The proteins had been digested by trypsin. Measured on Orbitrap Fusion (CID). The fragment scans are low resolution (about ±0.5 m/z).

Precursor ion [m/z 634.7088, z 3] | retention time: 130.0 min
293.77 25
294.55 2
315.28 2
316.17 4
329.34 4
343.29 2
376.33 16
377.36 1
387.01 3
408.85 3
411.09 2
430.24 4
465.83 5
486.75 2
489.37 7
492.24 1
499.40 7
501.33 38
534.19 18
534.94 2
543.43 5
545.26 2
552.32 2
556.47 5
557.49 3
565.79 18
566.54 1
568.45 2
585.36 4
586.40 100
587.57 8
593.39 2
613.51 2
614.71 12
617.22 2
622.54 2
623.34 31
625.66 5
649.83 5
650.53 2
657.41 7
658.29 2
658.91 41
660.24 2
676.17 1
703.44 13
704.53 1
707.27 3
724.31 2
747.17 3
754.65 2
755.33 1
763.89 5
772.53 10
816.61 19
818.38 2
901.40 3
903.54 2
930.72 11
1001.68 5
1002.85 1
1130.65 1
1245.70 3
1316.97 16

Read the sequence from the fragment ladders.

The precursor has m/z 634.7088 and charge 3+, which gives a neutral mass of 1901.105 Da.

The y-ion series, read from the C-terminus, with a start of 19.018 (water plus a proton):
y1 376.33: +357.31 = K(+229.16)
y2 489.37: +113.04 = L/I
y3 586.40: +97.03 = P
y4 657.41: +71.01 = A
y5 772.53: +115.12 = D
Between the last y ion and the whole peptide (MH+): 1129.58 = an open gap

b series read N-terminus first; origin at a proton (1.007):
b1 343.29: +342.28 = L/I with the terminal +229.16
b ion 499.40: +156.11 = possibly R, or G + V
b ion 556.47: +57.07 = G
b ion 703.44: +146.97 = F
b ion 816.61: +113.17 = L/I
b ion 930.72: +114.11 = N
b ion 1001.68: +70.96 = A
b ion 1130.65: +128.97 = E
b ion 1245.70: +115.05 = D

These steps get as far as (tmt)-L<gap 156.11>GFLNAEDAPLK(tmt), leaving the gaps open. Leu and Ile weigh the same, so both are written L.

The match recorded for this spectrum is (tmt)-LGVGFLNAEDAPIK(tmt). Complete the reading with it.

GV weighs 156.090, for the gap of 156.11.
Total: 1901.103 Da calculated, 1901.105 Da from the precursor.

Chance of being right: 99%
Fragment assignments: y3 586.40, b11++ 658.91, b8++ 501.33, b10++ 623.34, y3++ 293.77, b6 816.61, b9++ 565.79, y1 376.33, b5 703.44, b10-H2O++ 614.71, b7 930.72, y5 772.53, y3 iso1 587.57, b3 499.40, y2 489.37, y4 657.41, b8 1001.68, b13++ 763.89, b7++ 465.83, b4 556.47, y4++ 329.34, y5++ 387.01, b10 1245.70, y7++ 486.75, y3-H2O 568.45, y4 iso1 658.29, b1 343.29, b5 iso1 704.53, b9 1130.65, b8 iso1 1002.85, y1 iso1 377.36